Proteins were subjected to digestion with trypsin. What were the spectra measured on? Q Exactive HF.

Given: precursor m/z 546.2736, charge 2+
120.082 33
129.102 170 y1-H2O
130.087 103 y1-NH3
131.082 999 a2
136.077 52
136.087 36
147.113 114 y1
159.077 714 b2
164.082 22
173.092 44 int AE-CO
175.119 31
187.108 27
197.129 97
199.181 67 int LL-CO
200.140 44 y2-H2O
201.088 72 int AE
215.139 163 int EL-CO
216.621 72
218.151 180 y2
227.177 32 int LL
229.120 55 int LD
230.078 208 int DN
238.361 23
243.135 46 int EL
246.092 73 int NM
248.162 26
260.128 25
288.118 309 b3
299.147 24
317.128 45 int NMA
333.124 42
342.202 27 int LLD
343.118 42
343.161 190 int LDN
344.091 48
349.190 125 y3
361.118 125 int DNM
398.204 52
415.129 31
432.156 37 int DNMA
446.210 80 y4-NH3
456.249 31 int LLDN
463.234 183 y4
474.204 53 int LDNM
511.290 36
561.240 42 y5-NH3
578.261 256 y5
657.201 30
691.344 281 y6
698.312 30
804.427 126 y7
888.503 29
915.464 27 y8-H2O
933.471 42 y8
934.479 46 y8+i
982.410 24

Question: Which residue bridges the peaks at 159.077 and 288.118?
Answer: That is a gap of 129.041, so it matches glutamate (E) (residue mass 129.043).

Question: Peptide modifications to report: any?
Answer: None to report.

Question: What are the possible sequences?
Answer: SAELLDNMAK, very strong

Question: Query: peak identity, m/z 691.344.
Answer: For m/z 691.344, the assignment is y6: the last 6 residues (LDNMAK), charge 1+.

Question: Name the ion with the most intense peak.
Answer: For m/z 131.082, the assignment is a2: the first 2 residues (SA), charge 1+, minus CO.

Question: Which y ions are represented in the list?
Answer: y1, y2, y3, y4, y5, y6, y7 and y8.